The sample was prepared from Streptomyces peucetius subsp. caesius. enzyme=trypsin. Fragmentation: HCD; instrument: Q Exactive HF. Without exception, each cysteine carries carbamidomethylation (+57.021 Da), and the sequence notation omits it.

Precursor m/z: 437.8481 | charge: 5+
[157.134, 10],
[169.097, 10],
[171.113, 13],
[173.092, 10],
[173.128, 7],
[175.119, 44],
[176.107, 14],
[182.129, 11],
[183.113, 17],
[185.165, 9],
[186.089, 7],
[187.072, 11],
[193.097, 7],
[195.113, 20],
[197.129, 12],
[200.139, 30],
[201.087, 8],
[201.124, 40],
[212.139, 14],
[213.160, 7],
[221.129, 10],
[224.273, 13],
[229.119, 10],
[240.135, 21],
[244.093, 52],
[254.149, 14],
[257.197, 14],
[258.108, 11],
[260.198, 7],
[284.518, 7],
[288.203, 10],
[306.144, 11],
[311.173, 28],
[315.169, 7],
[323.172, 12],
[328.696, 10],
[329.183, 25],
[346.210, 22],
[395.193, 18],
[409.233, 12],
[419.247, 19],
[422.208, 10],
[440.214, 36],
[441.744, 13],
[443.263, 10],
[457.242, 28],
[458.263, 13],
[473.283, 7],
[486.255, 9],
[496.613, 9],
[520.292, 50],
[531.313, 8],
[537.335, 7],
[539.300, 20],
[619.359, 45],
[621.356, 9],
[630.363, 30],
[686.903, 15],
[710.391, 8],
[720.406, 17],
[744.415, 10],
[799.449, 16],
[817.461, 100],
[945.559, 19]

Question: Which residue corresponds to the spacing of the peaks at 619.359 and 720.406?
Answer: The separation is 101.047, consistent with threonine (T) at residue mass 101.048.

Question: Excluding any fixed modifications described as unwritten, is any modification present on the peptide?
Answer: None to report.

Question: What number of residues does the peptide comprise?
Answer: 20 residues in total.

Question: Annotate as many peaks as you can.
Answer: 175.119 is y1; 288.203 is y2; 419.247 is y3; 520.292 is y4; 619.359 is y5; 720.406 is y6; 817.461 is y7; 409.233 is y7^2; 945.559 is y8; 473.283 is y8^2; 537.335 is y9^2; 630.363 is y11^2; 686.903 is y12^2; 744.415 is y13^2; 496.613 is y13^3; 539.300 is y15^3; 200.139 is b2; 329.183 is b3; 457.242 is b4; 799.449 is y7-18; 621.356 is y11-18^2; 182.129 is b2-18; 183.113 is b2-17; 311.173 is b3-18; 440.214 is b4-17; 171.113 is int LG; 173.092 is int AE-28; 173.128 is int TV-28; 187.072 is int AD; 201.087 is int AE; 201.124 is int TV; 229.119 is int DL; 244.093 is int GAD; 257.197 is int KK; 258.108 is int EQ; 315.169 is int GEK; 443.263 is int GEKK

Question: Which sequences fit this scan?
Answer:
1. KAEQLGADLGEKKPTVTMLR: 99%

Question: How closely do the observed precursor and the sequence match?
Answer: Expected m/z 437.8460; deviation +4.8 ppm.